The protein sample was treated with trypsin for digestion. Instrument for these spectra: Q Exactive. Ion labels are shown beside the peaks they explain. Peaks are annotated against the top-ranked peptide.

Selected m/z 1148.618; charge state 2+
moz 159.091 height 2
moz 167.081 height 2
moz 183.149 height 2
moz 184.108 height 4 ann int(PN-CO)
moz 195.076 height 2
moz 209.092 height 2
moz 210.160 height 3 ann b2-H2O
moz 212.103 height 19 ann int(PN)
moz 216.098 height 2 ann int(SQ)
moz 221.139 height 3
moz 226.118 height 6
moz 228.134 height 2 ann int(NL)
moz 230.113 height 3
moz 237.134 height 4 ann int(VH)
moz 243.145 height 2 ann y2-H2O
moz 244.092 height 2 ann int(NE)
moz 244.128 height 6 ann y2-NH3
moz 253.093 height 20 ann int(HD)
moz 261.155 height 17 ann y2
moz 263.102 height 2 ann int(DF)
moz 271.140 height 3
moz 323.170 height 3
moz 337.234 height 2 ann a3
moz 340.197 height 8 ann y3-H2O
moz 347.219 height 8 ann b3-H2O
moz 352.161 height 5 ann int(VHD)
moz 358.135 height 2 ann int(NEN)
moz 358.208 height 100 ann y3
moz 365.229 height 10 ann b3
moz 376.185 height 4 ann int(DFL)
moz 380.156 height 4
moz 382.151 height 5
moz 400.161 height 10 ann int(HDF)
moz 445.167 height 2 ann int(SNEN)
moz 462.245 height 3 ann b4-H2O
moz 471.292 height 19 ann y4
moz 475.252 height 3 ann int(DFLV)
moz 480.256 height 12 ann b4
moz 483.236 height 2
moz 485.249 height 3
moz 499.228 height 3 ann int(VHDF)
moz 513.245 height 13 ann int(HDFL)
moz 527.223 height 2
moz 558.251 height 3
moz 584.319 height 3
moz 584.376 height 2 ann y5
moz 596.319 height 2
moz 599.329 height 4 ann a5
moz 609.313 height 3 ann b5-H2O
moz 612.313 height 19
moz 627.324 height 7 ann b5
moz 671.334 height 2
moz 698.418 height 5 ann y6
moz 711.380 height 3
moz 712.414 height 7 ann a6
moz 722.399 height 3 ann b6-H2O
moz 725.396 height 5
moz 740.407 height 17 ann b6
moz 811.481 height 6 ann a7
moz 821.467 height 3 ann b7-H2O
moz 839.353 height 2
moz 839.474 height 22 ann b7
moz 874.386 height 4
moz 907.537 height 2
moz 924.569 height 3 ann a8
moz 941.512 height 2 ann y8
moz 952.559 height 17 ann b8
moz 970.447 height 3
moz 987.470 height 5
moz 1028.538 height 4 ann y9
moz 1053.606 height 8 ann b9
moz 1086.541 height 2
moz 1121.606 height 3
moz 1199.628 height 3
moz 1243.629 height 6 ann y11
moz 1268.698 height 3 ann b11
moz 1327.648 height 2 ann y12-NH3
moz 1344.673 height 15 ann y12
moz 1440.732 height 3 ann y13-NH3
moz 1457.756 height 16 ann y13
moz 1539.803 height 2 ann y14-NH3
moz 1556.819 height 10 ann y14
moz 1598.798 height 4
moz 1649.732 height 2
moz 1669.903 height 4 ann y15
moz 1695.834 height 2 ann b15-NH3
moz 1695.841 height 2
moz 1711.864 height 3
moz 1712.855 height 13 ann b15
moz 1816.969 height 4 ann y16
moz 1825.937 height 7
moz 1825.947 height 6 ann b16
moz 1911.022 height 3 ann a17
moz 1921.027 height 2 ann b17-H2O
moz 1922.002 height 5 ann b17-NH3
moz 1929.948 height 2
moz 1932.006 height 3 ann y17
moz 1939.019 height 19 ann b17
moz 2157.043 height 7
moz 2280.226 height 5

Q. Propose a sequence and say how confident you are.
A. KVHDFLVLTSQSNENLLPNK (confidence 99%)

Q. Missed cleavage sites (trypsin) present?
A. Missed cleavage count: 1; located after K1.

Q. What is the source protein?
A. High molecular weight rhoptry protein 2 (RhopH2, C0H571), residues 169 to 188.

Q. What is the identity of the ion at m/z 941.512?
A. m/z 941.512 is y8: the last 8 residues (NENLLPNK), charge 1+.

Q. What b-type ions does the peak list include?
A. b3, b4, b5, b6, b7, b8, b9, b11, b15, b16 and b17.